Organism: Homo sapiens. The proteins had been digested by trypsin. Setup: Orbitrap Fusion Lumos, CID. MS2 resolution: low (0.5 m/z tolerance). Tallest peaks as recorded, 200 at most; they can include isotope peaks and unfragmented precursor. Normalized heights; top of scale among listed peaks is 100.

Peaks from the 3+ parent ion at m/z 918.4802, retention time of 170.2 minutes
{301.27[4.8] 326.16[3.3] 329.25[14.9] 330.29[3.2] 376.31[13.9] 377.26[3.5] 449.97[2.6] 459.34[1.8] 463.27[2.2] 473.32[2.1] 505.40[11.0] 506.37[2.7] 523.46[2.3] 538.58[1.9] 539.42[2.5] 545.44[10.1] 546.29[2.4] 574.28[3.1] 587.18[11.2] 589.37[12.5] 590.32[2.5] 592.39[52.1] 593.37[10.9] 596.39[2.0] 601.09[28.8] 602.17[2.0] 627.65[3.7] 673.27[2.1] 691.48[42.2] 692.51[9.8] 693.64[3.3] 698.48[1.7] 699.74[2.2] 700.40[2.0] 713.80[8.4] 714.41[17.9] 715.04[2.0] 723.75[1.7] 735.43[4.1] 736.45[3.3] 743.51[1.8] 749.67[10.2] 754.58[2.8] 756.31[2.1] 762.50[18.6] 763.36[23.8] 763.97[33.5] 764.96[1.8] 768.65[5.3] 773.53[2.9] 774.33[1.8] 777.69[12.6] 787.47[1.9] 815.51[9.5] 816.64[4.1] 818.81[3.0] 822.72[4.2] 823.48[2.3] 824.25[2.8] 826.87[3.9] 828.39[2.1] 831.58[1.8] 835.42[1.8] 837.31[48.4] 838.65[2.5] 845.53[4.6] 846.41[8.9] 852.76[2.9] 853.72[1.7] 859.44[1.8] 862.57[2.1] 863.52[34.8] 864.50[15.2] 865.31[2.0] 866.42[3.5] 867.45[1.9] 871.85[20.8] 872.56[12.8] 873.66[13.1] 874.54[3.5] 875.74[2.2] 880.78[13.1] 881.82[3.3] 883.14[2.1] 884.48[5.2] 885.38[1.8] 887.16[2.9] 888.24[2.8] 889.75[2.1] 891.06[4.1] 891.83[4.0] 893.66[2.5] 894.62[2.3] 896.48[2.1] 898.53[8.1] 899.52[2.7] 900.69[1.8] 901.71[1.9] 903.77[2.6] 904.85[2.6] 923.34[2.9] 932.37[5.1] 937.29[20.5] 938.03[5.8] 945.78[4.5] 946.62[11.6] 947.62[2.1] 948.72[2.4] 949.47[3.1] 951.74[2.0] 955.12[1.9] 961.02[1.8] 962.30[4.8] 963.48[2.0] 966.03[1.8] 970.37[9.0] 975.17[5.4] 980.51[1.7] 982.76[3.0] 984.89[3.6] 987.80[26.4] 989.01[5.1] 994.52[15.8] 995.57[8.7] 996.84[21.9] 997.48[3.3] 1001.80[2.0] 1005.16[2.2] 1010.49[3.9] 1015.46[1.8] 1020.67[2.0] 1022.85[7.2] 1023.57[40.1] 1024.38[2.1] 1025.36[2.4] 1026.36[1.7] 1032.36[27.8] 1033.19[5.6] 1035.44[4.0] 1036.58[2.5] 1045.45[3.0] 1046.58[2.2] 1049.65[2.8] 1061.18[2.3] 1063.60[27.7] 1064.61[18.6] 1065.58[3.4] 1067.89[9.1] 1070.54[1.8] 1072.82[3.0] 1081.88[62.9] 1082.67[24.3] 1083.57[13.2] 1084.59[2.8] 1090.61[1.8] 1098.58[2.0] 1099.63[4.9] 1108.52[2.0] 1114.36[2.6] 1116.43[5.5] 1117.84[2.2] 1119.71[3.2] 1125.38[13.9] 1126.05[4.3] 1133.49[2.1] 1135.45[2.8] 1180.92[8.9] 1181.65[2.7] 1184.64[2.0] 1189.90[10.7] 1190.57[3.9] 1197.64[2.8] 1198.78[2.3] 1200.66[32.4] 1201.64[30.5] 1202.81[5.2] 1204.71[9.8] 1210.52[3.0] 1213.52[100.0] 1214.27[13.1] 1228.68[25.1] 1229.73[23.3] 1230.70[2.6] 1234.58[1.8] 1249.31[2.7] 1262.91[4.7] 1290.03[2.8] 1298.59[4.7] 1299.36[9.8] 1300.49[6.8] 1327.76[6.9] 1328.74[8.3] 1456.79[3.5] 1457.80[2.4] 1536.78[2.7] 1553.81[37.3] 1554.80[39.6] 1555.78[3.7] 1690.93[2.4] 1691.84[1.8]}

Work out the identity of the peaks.
1213.52 y19++ | 1081.88 b17++ | 592.39 y3 | 837.31 b12++ | 691.48 y4 | 1554.80 y12 M+1 | 1553.81 y12 | 863.52 y6 | 1200.66 b8 | 1201.64 b8 M+1 | 601.09 b8++ | 1032.36 b16++ | 1063.60 b7 | 987.80 b15-H2O++ | 1228.68 y9 | 763.36 b11++ | 1229.73 y9 M+1 | 996.84 b15++ | 937.29 b14-H2O++ | 762.50 y5 | 994.52 y7 | 864.50 y6 M+1 | 329.25 b1 | 376.31 y1 | 1125.38 b18++ | 880.78 b13++ | 777.69 y12++ | 589.37 b3 | 505.40 y2 | 593.37 y3 M+1 | 1189.90 b19++ | 692.51 y4 M+1 | 815.51 b5 | 970.37 y15++ | 846.41 y13++ or y6-NH3 | 995.57 y7 M+1 | 713.80 b10++ | 898.53 b6-H2O | 1327.76 y10 | 301.27 a1 | 845.53 y6-H2O | 816.64 b5 M+1 | 1456.79 y11 | 377.26 y1 M+1 | 506.37 y2 M+1 | 899.52 b6-H2O M+1 | 590.32 b3 M+1 | 1690.93 y13 | 1457.80 y11 M+1 | 1691.84 y13 M+1

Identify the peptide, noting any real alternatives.
1. (tmt)-VPYPETFHPEVFSMTAVSEK(tmt) [99%]

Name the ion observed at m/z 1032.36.
What appears at m/z 1032.36 is b16++, namely the first 16 residues (VPYPETFHPEVFSMTA), charge 2+.

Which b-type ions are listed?
b1, b3, b5, b7, b8, b10, b11, b12, b13, b15, b16, b17, b18 and b19.

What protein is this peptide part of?
Protein artemis (DCLRE1C, Q96SD1), residues 405 to 424.

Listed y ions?
y1, y2, y3, y4, y5, y6, y7, y9, y10, y11, y12, y13, y15 and y19.